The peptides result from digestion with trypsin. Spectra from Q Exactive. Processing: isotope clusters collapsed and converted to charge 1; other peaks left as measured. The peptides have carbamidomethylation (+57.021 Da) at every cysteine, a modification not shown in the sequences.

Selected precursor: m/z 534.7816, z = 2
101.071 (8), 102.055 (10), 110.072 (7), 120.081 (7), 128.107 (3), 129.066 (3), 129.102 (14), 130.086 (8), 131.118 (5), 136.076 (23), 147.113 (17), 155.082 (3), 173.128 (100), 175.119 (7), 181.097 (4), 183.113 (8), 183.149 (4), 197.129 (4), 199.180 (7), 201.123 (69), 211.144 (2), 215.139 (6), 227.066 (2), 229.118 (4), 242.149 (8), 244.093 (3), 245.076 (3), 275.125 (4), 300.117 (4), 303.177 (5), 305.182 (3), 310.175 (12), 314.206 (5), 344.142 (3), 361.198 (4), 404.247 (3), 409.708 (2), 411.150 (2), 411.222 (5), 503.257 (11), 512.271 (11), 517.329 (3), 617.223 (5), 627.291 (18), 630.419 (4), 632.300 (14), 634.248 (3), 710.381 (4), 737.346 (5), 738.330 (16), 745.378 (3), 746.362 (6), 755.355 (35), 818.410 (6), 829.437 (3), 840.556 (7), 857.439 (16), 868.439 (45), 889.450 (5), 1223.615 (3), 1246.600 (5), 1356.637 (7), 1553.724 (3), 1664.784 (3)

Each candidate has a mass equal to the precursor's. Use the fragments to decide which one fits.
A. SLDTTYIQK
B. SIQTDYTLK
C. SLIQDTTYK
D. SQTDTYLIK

Option C.

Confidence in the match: 99%
Interpreted peaks: 147.113 (y(1)); 310.175 (y(2)); 411.222 (y(3)); 512.271 (y(4)); 627.291 (y(5)); 755.355 (y(6)); 868.439 (y(7)); 201.123 (b(2)); 314.206 (b(3)); 129.102 (y(1)-H2O); 130.086 (y(1)-NH3); 737.346 (y(6)-H2O); 738.330 (y(6)-NH3); 183.113 (b(2)-H2O); 173.128 (a(2)); 242.149 (internal IQ); 244.093 (internal QD); 101.071 (immonium Q); 136.076 (immonium Y)